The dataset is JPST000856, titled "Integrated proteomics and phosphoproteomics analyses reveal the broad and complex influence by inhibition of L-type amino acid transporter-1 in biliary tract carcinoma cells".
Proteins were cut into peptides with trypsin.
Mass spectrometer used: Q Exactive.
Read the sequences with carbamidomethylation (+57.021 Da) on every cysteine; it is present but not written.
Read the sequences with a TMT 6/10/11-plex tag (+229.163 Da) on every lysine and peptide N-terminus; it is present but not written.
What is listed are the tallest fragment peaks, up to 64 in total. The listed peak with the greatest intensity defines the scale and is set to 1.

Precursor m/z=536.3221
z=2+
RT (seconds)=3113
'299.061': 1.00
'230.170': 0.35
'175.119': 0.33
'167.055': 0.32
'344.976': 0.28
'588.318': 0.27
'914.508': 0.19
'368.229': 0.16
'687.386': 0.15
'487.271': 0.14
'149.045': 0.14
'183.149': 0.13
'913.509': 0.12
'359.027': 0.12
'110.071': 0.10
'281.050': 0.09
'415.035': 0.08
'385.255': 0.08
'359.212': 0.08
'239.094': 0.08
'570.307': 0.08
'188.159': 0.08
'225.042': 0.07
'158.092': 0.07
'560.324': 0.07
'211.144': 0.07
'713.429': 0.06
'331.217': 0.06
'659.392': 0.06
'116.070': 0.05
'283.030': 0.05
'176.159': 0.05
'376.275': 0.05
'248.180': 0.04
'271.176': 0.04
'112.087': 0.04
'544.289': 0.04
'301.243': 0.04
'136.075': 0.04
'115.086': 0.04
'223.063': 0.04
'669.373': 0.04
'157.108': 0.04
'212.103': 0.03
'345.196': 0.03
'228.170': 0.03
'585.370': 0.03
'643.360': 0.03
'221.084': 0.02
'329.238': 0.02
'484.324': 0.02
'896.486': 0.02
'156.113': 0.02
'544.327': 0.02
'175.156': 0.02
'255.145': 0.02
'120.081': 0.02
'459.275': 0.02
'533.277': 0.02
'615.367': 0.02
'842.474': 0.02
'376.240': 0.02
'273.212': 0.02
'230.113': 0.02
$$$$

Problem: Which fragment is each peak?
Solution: y1 +R 175.119, y3 +PI 385.255, y4 +V 484.324, y5 +T 585.370, y6 +Q 713.429, b1 +E 359.212, b2 +Q 487.271, b3 +T 588.318, b4 +V 687.386, y1-H2O 157.108, y1-NH3 158.092, y2-NH3 271.176, y3-NH3 368.229, b3-H2O 570.307, b4-H2O 669.373, a1 331.217, a2 459.275, a3 560.324, a4 659.392, R-NH3 immonium 112.087, whole tag 230.170

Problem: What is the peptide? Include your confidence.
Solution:
  EQTVPIR (95%)

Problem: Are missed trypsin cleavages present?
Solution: The peptide contains none.